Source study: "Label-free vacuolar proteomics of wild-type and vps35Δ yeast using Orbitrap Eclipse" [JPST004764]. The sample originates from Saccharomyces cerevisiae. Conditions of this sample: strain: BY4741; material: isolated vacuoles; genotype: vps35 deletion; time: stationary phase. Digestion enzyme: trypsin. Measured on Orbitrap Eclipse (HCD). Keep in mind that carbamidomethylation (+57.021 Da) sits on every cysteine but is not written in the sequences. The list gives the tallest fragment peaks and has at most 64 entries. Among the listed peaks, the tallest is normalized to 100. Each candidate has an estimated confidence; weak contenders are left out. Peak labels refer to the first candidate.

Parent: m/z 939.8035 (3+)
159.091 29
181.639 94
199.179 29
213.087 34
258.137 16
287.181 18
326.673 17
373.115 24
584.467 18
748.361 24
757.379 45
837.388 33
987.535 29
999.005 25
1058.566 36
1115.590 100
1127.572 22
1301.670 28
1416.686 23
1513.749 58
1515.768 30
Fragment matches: 159.091 = immonium W | 199.179 = a2 | 213.087 = int. PD | 373.115 = int. CPD | 757.379 = y13(2+) | 837.388 = y14(2+) | 987.535 = y8 | 999.005 = y17(2+) | 1058.566 = y9 | 1115.590 = y10 | 1301.670 = y11 | 1416.686 = y12 | 1513.749 = y13
Suggested sequence: IIETNSYPILCPDWGADEELQLIK
Estimated confidence: very likely, 90%
Error: -2.0 ppm; Intensity explained: 67%; Precursor neutral mass: 2816.389 Da; Stretches of unproven order: I1-Y7, P8-L10, D17-K24